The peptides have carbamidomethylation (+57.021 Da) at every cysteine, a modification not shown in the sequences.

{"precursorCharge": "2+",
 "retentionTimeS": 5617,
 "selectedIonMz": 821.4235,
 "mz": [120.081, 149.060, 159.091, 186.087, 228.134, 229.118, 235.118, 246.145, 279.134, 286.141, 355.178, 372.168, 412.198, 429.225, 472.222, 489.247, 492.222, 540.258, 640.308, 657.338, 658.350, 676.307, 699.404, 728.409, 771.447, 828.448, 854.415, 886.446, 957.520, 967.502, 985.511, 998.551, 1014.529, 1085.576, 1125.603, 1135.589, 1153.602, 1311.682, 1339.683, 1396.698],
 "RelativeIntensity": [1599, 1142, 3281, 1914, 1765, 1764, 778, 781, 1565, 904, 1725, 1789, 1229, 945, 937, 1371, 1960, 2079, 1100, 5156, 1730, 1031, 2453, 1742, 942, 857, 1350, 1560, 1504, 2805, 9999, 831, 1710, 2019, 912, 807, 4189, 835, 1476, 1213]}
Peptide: EQPHPSPIVPAWGQV
Probability correct: 0.99
Other contenders: -
Modifications: none; Elemental formula: C76H112N20O21; Calculated mass: 1640.8311 Da; Mass error: +0.8 ppm; Intensity explained: 74%; Bond coverage: 7 of 14; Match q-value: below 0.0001; Protein's organism: Mycobacterium tuberculosis; Observed mass: 1640.832 Da
Peak annotations: y(2) (246.15), y(4) (489.25), y(6) (657.34), b(4) (492.22), b(6) (676.31), b(8) (886.45), b(9) (985.51), b(11) (1153.60), b(12) (1339.68), b(13) (1396.70), y(2)-H2O (228.13), y(2)-NH3 (229.12), y(3)-NH3 (286.14), y(4)-NH3 (472.22), y(6)-NH3 (640.31), b(9)-H2O (967.50), b(11)-H2O (1135.59), a(9) (957.52), a(11) (1125.60), a(12) (1311.68), GQ internal (186.09), PH internal (235.12), PAW internal (355.18), WGQ internal (372.17), PAWG internal (412.20), PAWGQ internal (540.26), imm W (159.09)

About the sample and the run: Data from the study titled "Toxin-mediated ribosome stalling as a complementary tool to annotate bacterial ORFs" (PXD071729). This one is from Mycobacterium tuberculosis H37Rv. The proteins underwent trypsin digestion. Run on Orbitrap Eclipse.